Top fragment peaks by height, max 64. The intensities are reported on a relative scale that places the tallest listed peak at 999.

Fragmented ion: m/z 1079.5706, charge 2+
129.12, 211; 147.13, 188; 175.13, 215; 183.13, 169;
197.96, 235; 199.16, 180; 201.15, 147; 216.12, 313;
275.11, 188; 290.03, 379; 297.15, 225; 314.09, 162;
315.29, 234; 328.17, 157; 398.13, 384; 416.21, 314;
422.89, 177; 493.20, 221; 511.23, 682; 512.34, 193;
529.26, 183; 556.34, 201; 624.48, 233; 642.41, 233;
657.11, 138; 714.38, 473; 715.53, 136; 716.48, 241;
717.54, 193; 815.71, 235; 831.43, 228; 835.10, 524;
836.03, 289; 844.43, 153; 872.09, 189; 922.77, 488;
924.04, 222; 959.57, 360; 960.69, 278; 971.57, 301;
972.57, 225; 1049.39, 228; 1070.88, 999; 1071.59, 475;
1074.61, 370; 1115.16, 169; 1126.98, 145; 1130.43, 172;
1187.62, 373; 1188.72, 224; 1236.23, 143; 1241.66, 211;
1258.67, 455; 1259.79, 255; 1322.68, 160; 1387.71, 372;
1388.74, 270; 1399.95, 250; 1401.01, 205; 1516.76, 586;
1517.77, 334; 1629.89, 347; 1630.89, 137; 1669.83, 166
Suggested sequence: NTVTLLEEALDQDRTALQK [99%]
Mods: none
Molecular formula: C91H156N26O34
Monoisotopic mass: 2157.1277 Da
Error: -0.5 ppm
Explained intensity: 61%
Bond coverage: 14 of 18
Organism: Mus musculus
Order not fixed by the main ion series: N1-T2, R14-L17
Labelled peaks: 147.13: y_1, 275.11: y_2, 716.48: y_6, 831.43: y_7, 959.57: y_8, 1074.61: y_9, 1187.62: y_10, 1258.67: y_11, 1387.71: y_12, 1516.76: y_13, 1629.89: y_14, 815.71: y_14++, 872.09: y_15++, 922.77: y_16++, 216.12: b_2, 315.29: b_3, 416.21: b_4, 529.26: b_5, 642.41: b_6, 971.57: b_9, 129.12: y_1-H2O, 1241.66: y_11-NH3, 197.96: b_2-H2O, 297.15: b_3-H2O, 511.23: b_5-H2O, 624.48: b_6-H2O, 1070.88: precursor-H2O++, 960.69: y_8 iso1, 972.57: b_9 iso1, 1188.72: y_10 iso1, 1259.79: y_11 iso1, 1388.74: y_12 iso1, 1517.77: y_13 iso1, 1630.89: y_14 iso1

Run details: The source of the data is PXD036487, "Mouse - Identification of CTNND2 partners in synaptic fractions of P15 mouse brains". Organism(s): Mus musculus. The study seeks binding partners of the synaptic protein CTNND2 (delta-catenin) in developing synapses. Synaptic membrane fractions from postnatal day 15 mouse brains were immunoprecipitated with an anti-CTNND2 antibody or control rabbit IgG, and the bound proteins were identified by LC-MS/MS. The protein sample was treated with trypsin for digestion. The measurements used Orbitrap Fusion as the mass spectrometer and HCD for fragmentation. Fragment tolerance: 0.5 m/z.